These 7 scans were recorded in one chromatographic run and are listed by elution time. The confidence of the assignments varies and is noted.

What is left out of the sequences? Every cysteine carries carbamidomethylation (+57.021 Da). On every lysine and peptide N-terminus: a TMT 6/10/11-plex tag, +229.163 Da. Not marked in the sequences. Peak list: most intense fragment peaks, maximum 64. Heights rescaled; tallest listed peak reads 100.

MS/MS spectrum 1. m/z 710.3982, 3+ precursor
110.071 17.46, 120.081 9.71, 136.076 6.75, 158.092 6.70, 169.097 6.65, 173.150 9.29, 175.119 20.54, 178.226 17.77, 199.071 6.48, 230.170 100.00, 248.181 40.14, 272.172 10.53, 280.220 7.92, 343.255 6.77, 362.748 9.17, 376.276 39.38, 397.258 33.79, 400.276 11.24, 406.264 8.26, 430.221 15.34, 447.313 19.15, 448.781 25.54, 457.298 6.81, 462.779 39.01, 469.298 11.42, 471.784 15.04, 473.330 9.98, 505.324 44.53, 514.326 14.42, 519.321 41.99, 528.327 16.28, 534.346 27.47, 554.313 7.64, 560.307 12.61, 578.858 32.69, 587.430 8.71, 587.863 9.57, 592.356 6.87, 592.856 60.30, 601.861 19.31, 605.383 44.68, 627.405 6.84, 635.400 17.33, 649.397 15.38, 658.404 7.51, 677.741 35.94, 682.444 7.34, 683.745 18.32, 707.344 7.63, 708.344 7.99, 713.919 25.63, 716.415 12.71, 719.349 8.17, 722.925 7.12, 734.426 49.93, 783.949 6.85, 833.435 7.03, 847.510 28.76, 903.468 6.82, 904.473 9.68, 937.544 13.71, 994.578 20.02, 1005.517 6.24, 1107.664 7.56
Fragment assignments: 110.071 H immonium | 120.081 F immonium | 230.170 intact tag | 362.748 b2++ | 376.276 y1 | 397.258 b3-H3PO4++ | 447.313 y2 | 462.779 b4-H3PO4++ | 519.321 b5-H3PO4++ | 534.346 y3 | 587.430 b1 | 592.856 b6-H3PO4++ | 605.383 y4 | 649.397 b7-H3PO4++ | 677.741 parent-H3PO4+++ | 713.919 b8-H3PO4++ | 716.415 y5-H2O | 734.426 y5 | 833.435 b10-NH3++ | 847.510 y6 | 994.578 y7 | 1107.664 y8
Putative IDs:
- KHS[Phospho]MLFIEASAK - high, 99%
Share of listed intensity explained: 55%; Source protein: Ras-related protein Rab-18 (Rab18, P35293); Species: Mus musculus; Neutral mass: 2128.173 Da

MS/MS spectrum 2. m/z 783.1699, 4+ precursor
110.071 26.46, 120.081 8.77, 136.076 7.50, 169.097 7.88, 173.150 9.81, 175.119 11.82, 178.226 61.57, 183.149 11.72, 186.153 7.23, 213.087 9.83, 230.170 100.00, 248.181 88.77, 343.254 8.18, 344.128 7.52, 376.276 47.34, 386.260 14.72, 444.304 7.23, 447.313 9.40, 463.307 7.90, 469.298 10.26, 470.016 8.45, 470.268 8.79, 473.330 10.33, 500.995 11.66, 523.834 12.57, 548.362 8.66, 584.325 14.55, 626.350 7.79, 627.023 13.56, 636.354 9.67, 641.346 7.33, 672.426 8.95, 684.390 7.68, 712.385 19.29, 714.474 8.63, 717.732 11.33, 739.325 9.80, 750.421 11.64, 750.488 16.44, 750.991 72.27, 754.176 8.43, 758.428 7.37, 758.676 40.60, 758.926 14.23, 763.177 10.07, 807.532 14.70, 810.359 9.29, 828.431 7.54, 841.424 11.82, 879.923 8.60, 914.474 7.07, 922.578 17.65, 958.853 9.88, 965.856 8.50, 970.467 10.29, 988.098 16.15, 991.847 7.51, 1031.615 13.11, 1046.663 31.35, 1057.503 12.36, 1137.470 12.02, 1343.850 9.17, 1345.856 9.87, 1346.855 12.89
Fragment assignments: 230.170 intact tag | 343.254 b1 | 376.276 y1 | 469.298 b3-H3PO4 | 500.995 y7+++ | 523.834 y5++ | 584.325 b4-H3PO4 | 641.346 b5-H3PO4 | 712.385 b6-H3PO4 | 739.325 b5 | 750.991 y7++ | 758.676 parent-H3PO4++++ | 758.926 parent-H3PO4++++ 13C | 807.532 y8++ | 810.359 b6 | 841.424 b7-H3PO4 | 922.578 y10++ | 970.467 b8-H3PO4 | 988.098 y11++ | 1031.615 y12++ | 1046.663 y5 | 1057.503 b9-H3PO4 | 1137.470 b9-H2O
Putative IDs:
- LGS[Phospho]DGAEESMETLPKPSEKK - high, 99%
Share of listed intensity explained: 49%; Source protein: Nucleolar RNA helicase 2 (Ddx21, Q9JIK5); Species: Mus musculus; Neutral mass: 3128.650 Da

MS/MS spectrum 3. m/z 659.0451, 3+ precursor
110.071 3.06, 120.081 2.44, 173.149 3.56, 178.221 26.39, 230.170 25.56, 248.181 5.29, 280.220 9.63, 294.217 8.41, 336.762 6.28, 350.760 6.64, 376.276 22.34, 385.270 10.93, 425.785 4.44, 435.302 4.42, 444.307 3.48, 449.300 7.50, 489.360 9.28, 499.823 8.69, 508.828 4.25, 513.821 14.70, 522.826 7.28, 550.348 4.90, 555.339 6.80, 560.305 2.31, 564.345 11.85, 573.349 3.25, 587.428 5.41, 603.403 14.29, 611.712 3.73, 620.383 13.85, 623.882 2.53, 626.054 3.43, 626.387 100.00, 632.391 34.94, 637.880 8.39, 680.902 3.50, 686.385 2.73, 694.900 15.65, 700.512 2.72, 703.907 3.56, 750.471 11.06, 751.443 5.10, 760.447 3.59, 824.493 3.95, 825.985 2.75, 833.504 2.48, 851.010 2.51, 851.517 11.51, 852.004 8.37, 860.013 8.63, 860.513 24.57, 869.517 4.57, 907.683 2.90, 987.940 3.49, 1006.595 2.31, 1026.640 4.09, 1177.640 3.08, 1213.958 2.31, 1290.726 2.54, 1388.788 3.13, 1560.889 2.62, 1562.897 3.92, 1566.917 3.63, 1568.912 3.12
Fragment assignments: 120.081 F immonium | 230.170 intact tag | 294.217 b1++ | 350.760 b2++ | 376.276 y1 | 385.270 b3-H3PO4++ | 449.300 b4-H3PO4++ | 489.360 y2 | 513.821 b5-H3PO4++ | 564.345 b6-H3PO4++ | 587.428 b1 | 603.403 y3 | 626.387 parent-H3PO4+++ | 637.880 b7-H3PO4++ | 694.900 b8-H3PO4++ | 700.512 b2 | 750.471 y4 | 751.443 b9-H3PO4++ | 833.504 y5-H2O | 851.517 y5 | 1026.640 b5-H3PO4 | 1177.640 y8-H3PO4 | 1290.726 y9-H3PO4 | 1388.788 b8-H3PO4
Putative IDs:
- KLS[Phospho]QETFNIK - high, 99%
Share of listed intensity explained: 55%; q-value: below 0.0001; Source protein: Nibrin (Nbn, Q9R207); Species: Mus musculus; Neutral mass: 1974.113 Da

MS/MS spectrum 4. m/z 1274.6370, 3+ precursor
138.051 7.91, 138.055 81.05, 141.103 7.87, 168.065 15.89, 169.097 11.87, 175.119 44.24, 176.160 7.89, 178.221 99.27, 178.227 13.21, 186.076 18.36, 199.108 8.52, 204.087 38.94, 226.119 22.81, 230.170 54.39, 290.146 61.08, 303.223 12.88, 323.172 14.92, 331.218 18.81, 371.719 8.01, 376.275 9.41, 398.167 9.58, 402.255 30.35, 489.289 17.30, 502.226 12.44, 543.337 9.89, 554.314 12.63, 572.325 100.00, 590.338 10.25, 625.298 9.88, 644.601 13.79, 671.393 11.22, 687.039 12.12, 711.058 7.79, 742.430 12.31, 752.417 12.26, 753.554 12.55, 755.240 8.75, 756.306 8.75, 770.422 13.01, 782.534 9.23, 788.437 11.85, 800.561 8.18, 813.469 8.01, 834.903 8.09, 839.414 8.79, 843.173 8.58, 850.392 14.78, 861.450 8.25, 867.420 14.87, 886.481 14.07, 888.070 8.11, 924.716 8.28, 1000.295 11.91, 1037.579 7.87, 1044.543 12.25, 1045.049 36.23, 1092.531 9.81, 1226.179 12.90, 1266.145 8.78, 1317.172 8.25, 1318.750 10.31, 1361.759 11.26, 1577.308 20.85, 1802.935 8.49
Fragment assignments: 175.119 y1 | 230.170 intact tag | 290.146 y2 | 303.223 a1 | 323.172 internal-PPQ | 331.218 b1 | 398.167 internal-PNGE | 402.255 b2 | 489.289 b3 | 502.226 y4 | 572.325 b4-H2O | 590.338 b4 | 770.422 b6-H3PO4 | 850.392 b6-H2O | 1037.579 y9-NH3 | 1044.543 y19++ | 1266.145 y24++ | 1361.759 y12-NH3
Putative IDs:
- TASTPT[Phospho]PPQTGGSLEPQPNGESPQVAVIIRPDDR - low, 45%
- TASTPTPPQT[Phospho]GGSLEPQPNGESPQVAVIIRPDDR - very low, 20%
- TAST[Phospho]PTPPQTGGSLEPQPNGESPQVAVIIRPDDR - very low, 20%
Source protein: Eukaryotic translation initiation factor 4 gamma 1 (Eif4g1, Q6NZJ6); Species: Mus musculus; Neutral mass: 3820.889 Da

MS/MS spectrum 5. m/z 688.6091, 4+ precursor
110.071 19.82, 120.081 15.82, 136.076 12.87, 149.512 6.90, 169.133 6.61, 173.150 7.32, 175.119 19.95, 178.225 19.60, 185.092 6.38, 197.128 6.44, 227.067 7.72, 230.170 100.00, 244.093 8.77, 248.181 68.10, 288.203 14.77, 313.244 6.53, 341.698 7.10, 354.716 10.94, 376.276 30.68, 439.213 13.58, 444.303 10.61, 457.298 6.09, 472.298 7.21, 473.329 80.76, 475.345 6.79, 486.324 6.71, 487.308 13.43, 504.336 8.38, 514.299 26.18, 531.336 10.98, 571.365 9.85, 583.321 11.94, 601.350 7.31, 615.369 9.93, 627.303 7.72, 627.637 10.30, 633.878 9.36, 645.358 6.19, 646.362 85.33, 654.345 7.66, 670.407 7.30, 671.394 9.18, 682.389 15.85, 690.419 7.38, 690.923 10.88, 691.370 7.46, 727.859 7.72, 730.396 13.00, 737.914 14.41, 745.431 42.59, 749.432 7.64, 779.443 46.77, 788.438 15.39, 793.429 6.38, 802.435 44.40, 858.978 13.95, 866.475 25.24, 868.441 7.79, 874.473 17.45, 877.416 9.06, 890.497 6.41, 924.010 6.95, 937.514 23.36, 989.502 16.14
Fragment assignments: 169.133 internal-PV-CO | 175.119 y1 | 185.092 internal-SP | 197.128 internal-PV | 230.170 intact tag | 244.093 internal-DQ | 288.203 y2 | 341.698 y6-H3PO4++ | 439.213 y7++ | 444.303 b2 | 486.324 internal-QK | 487.308 internal-KE | 514.299 y4 | 531.336 b3 | 583.321 y5-H3PO4 | 601.350 internal-DQK | 615.369 internal-QKE | 646.362 b4 | 682.389 y6-H3PO4 | 730.396 internal-EDQK | 737.914 b9++ | 745.431 b5 | 779.443 y7-H3PO4 | 793.429 b10-H2O++ | 802.435 b10++ | 858.978 b11++ | 866.475 y8-H3PO4 | 874.473 b6 | 877.416 y7 | 890.497 y14-H3PO4++ | 937.514 y9-H3PO4 | 989.502 b7
Putative IDs:
- TLSDVEDQKELASPVS[Phospho]PELR - high, 99%
Share of listed intensity explained: 59%; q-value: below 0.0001; Source protein: E3 ubiquitin-protein ligase UBR4 (Ubr4, A2AN08); Species: Mus musculus; Neutral mass: 2750.407 Da

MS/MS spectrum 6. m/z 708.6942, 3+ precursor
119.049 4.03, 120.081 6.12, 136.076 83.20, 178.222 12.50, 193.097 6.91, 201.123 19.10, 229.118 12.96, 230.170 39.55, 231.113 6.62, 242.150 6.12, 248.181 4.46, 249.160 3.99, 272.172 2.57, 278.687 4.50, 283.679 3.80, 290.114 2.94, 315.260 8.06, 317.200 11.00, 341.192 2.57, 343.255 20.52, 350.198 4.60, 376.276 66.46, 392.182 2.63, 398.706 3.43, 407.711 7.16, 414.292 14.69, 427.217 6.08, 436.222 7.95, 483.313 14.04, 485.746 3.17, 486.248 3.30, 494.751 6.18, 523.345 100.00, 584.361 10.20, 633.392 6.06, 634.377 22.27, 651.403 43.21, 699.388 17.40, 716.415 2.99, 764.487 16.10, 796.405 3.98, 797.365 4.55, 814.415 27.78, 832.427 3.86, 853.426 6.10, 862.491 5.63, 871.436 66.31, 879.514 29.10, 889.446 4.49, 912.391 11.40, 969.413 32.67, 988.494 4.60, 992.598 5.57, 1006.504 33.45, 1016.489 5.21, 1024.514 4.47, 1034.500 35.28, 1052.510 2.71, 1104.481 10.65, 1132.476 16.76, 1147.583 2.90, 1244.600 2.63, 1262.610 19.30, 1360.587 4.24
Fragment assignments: 120.081 F immonium | 136.076 Y immonium | 201.123 internal-ID-CO | 229.118 internal-ID | 230.170 intact tag | 242.150 internal-LQ | 315.260 a1 | 343.255 b1 | 376.276 y1 | 392.182 internal-YID | 414.292 b2 | 483.313 b3-H3PO4 | 523.345 y2 | 584.361 b4-H3PO4 | 633.392 y3-H2O | 634.377 y3-NH3 | 651.403 y3 | 699.388 b5-H3PO4 | 764.487 y4 | 797.365 b5 | 814.415 b6-H3PO4 | 862.491 y5-NH3 | 871.436 b7-H3PO4 | 879.514 y5 | 912.391 b6 | 969.413 b7 | 992.598 y6 | 1034.500 b8-H3PO4 | 1104.481 a8 | 1132.476 b8 | 1147.583 b9-H3PO4 | 1262.610 b10-H3PO4 | 1360.587 b10
Putative IDs:
- LAS[Phospho]TDDGYIDLQFK - fairly high, 90%
- LAST[Phospho]DDGYIDLQFK - very low, 10%
Share of listed intensity explained: 81%; Source protein: Transmembrane protein 230 (Tmem230, Q8CIB6); Species: Mus musculus; Neutral mass: 2123.061 Da

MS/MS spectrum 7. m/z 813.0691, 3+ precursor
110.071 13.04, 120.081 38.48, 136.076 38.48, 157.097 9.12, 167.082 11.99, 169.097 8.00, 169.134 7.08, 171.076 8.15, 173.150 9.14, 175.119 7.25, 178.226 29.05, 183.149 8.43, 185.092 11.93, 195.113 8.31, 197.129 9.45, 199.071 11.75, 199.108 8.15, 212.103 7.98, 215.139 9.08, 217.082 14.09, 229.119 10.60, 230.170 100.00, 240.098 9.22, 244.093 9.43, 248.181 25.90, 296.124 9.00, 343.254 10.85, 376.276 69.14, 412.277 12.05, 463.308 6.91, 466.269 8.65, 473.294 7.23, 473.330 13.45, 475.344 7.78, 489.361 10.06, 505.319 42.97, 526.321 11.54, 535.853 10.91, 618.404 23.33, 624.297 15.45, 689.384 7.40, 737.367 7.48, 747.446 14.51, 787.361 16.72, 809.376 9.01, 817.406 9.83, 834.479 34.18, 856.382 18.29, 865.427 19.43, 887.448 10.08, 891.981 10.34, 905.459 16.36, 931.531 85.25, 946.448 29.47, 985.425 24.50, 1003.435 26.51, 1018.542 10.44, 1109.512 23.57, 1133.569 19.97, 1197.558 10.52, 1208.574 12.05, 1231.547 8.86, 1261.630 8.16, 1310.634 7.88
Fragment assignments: 120.081 F immonium | 136.076 Y immonium | 157.097 internal-PS-CO | 167.082 internal-PS-H2O | 185.092 internal-PS | 199.071 internal-SE-H2O | 217.082 internal-SE | 229.119 internal-LD | 230.170 intact tag | 244.093 internal-DQ | 376.276 y1 | 412.277 b2-H3PO4 | 466.269 y6++ | 505.319 y2 | 526.321 b3-H3PO4 | 618.404 y3 | 624.297 b3 | 689.384 b4-H3PO4 | 747.446 y4 | 787.361 b4 | 817.406 y12-NH3++ | 834.479 y5 | 856.382 b5-H2O | 905.459 b6-H3PO4 | 931.531 y6 | 985.425 b6-H2O | 1003.435 b6 | 1018.542 b7-H3PO4 | 1133.569 b8-H3PO4 | 1231.547 b8 | 1261.630 b9-H3PO4
Putative IDs:
- S[Phospho]INYSELDQFPSELEK - high, 98%
Share of listed intensity explained: 66%; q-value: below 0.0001; Source protein: Lymphocyte-specific helicase (Hells, Q60848); Species: Mus musculus; Neutral mass: 2436.185 Da

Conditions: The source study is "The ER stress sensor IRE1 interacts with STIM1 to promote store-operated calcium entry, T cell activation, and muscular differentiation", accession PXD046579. The biological source of the sample is Mus musculus. Conditions of this sample: strain: mouse embryonic fibroblasts; material: cells; medium: 25 mM glucose medium; extract: Fe-NTA phosphopeptide enrichment; mixed genotypes: IRE1 knockout and IRE1 knockout with IRE1-HA re-expression. Digestion protease: trypsin. Acquired on Orbitrap Fusion Lumos with HCD.